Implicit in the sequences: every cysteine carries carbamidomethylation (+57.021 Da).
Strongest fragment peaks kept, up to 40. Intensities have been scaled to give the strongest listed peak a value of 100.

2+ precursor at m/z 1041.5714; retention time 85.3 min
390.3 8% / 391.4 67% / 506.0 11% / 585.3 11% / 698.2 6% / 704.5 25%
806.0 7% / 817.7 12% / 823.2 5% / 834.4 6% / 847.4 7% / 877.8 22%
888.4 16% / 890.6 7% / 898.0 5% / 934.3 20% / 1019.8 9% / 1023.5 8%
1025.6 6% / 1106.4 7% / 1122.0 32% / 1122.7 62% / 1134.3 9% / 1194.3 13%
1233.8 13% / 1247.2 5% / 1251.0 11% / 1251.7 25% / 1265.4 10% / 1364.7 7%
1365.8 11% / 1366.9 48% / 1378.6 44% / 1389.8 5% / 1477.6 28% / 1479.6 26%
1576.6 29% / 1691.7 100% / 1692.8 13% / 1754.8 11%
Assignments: y3 (391.4), y4 (506.0), y6 (704.5), y7 (817.7), y8 (888.4), y9 (1025.6), y10 (1122.7), y11 (1251.7), y12 (1366.9), y13 (1479.6), y14(2+) (806.0), y15(2+) (834.4), y16 (1754.8), y16(2+) (877.8), y17(2+) (934.3), b11 (1194.3), b12 (1265.4), b13 (1378.6), b14 (1477.6), b15 (1576.6), b16 (1691.7), b6-H2O (585.3), b7-H2O (698.2), b16 13C (1692.8)
Call: TLISGMIDEPHAIVVDPLR[+6.0201]
Posterior probability: 99%
Other contenders: none close
Formula: C86[13C]6H154N24O28S | Mass error: -0.2 ppm | Bonds covered: 15 of 18 | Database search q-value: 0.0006 | Protein match: Prolow-density lipoprotein receptor-related protein 1 (Lrp1, Q91ZX7) | Protein positions: 3995-4013 | Organism: Mus musculus | Order not fixed by the main ion series: T1-L2, P17-R19

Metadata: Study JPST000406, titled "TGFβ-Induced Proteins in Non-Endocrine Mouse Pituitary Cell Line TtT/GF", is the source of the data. The sample derives from Mus musculus. Conditions of this sample: strain: TtT/GF; material: cultured cells; silac mix: vehicle (light) and TGFβ (heavy); fraction: fraction 4. Peptides were generated by digestion with trypsin. The spectra were recorded on LTQ Orbitrap. Expect fragment mass errors of up to 0.5 m/z.